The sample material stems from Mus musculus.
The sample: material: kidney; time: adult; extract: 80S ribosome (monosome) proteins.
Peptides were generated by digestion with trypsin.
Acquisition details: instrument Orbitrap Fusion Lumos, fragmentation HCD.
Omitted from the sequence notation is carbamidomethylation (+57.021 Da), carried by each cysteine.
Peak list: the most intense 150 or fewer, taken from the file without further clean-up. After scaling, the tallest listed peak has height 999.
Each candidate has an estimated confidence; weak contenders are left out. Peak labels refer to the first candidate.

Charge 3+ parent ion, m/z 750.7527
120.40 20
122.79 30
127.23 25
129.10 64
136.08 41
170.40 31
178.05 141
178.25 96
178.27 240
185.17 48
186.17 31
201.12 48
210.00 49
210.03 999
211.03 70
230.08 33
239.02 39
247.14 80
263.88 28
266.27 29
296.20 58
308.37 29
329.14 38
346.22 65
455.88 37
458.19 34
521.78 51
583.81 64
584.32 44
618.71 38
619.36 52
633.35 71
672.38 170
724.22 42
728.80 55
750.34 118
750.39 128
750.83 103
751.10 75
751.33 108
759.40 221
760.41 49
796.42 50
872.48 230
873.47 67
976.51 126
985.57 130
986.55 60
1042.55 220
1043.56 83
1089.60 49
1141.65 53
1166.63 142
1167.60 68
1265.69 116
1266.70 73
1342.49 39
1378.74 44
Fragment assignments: 672.38 [y6] | 759.40 [y7] | 872.48 [y8] | 985.57 [y9] | 1141.65 [y11] | 796.42 [b7] | 1166.63 [b11] | 583.81 [b11^2] | 1265.69 [b12] | 633.35 [b12^2] | 873.47 [b17-NH3^2] | 185.17 [a2] | 1266.70 [b12 13C]
Rank 1: LVSRPQDALEGVILSPSLEAR
Chance of being right: 90%
Calculated monoisotopic mass: 2249.2379 Da | Precursor mass error: -0.7 ppm | Share of listed intensity explained: 27% | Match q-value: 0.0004 | Order taken from the database: L1-D7, A8-E10, P16-R21